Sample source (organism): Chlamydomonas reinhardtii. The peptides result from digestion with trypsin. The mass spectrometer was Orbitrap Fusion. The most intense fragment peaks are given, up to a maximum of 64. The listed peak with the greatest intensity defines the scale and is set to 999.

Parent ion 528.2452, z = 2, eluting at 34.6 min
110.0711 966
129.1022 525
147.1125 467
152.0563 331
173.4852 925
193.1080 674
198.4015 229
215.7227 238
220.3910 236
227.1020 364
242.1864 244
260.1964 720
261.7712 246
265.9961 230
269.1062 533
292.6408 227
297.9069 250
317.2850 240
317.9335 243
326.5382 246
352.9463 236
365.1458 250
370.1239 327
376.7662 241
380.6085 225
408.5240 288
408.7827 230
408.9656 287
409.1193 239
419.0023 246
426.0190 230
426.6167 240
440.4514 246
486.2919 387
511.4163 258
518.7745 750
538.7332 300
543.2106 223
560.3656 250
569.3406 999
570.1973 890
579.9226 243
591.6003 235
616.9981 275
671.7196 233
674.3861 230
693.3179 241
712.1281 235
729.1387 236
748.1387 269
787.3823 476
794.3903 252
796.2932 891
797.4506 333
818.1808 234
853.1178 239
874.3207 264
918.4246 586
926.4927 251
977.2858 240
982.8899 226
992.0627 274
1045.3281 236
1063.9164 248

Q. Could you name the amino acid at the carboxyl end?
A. K (lysine).

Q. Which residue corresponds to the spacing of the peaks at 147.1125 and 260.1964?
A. A residue mass of 113.0841, that of leucine or isoleucine (L/I), matches the observed gap of 113.0839.

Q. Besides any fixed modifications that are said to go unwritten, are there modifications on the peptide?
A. No, none to report.

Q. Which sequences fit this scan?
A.
1. HMDDAPELK 0.99

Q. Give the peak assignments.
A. 147.11 = y1, 260.20 = y2, 486.29 = y4, 787.38 = y7, 918.42 = y8, 269.11 = b2, 570.20 = b5, 796.29 = b7, 129.10 = y1-H2O, 242.19 = y2-H2O, 110.07 = imm(H)

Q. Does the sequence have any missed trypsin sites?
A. Count: 0.

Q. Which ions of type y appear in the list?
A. y1, y2, y4, y7 and y8.